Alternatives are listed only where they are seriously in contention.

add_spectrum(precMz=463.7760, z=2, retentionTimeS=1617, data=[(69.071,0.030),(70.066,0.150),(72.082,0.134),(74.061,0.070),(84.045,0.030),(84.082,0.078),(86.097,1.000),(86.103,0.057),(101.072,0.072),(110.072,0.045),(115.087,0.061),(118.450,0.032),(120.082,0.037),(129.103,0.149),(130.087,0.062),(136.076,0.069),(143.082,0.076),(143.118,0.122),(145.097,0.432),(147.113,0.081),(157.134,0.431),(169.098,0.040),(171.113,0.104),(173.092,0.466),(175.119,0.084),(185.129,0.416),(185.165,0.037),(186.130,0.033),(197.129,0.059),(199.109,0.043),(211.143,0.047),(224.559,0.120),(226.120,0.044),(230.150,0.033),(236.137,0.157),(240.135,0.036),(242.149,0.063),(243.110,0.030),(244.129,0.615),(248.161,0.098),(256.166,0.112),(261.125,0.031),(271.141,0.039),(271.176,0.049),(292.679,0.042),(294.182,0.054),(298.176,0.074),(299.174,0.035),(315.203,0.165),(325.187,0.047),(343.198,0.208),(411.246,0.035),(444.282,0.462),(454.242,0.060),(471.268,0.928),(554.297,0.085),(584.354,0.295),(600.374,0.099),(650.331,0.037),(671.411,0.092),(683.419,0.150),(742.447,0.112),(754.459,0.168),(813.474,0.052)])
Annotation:
- 70.066: imm. P
- 72.082: imm. V
- 74.061: a1
- 86.097: imm. L/I
- 115.087: int. AA-CO
- 143.082: int. AA
- 143.118: int. AV-CO
- 145.097: a2
- 169.098: int. PA
- 171.113: int. AV
- 173.092: b2
- 175.119: y1
- 211.143: int. IP
- 226.120: b3-H2O
- 236.137: y5 2+
- 240.135: int. PAA
- 242.149: int. AAV
- 244.129: b3
- 292.679: y6 2+
- 315.203: a4
- 325.187: b4-H2O
- 343.198: b4
- 454.242: y5-NH3
- 471.268: y5
- 584.354: y6
- 683.419: y7
- 754.459: y8
Peptide candidates:
1. TAAVIPAAGR: high
PTMs: none
Elemental formula: C40H71N13O12
Theoretical neutral mass: 925.5345 Da
Error: +3.2 ppm
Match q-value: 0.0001
From protein: 2-C-methyl-D-erythritol 4-phosphate cytidylyltransferase (ispD, A0ABY6I7I3)
Protein positions: 10-19
Protein's organism: Streptomyces peucetius
Neutral mass: 925.537 Da
Order not shown by the fragments: T1-A2, P6-G9
Likely also present: IAAAGVPVTK, charge 2, m/z 463.79; its peaks: y1 147.113, b2 185.129, y2 248.161, b3 256.166, y4 444.282, y6 600.374, y7 671.411, y8 742.447

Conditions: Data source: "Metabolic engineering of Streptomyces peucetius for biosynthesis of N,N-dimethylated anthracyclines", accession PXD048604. Sample: Streptomyces peucetius subsp. caesius. Proteolysis: trypsin. The peptide ions were fragmented by HCD; the mass spectrometer was Q Exactive HF.